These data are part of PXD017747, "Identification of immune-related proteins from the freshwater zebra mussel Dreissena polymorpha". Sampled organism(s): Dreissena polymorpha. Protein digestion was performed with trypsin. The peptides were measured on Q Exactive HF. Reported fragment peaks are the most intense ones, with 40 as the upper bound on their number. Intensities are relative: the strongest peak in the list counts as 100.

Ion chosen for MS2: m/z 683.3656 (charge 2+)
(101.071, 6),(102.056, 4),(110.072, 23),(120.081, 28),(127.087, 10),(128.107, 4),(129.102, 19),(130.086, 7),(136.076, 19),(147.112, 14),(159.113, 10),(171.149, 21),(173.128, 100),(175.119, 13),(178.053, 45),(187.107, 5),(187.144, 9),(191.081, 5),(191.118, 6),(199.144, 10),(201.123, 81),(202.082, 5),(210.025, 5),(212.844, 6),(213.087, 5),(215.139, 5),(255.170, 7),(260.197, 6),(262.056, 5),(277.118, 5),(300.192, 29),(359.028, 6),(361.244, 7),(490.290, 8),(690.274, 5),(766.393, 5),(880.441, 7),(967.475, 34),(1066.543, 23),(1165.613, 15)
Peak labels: 147.112 = y_1 +K, 260.197 = y_2 +I, 361.244 = y_3 +T, 490.290 = y_4 +E, 766.393 = y_6 +FE, 880.441 = y_7 +N, 967.475 = y_8 +S, 1066.543 = y_9 +V, 1165.613 = y_10 +V, 201.123 = b_2 +SI, 300.192 = b_3 +V, 129.102 = y_1-H2O, 130.086 = y_1-NH3, 173.128 = a_2, 159.113 = int VS-CO, 171.149 = int VV-CO, 187.107 = int VS, 187.144 = int TI-CO, 199.144 = int VV, 202.082 = int SN, 215.139 = int TI, 277.118 = int FE, 102.056 = imm(E), 120.081 = imm(F)
Ranked matches:
- SIVVSNFEETIK | 0.99
Mods: none
Formula: C61H100N14O21
Calculated mass: 1364.7187 Da
Precursor mass error: -1.5 ppm
Share of listed intensity explained: 73%
Bond coverage: 9 of 11
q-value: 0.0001
Neutral mass: 1364.717 Da
Residues whose order the peaks leave open: S1-I2, F7-E8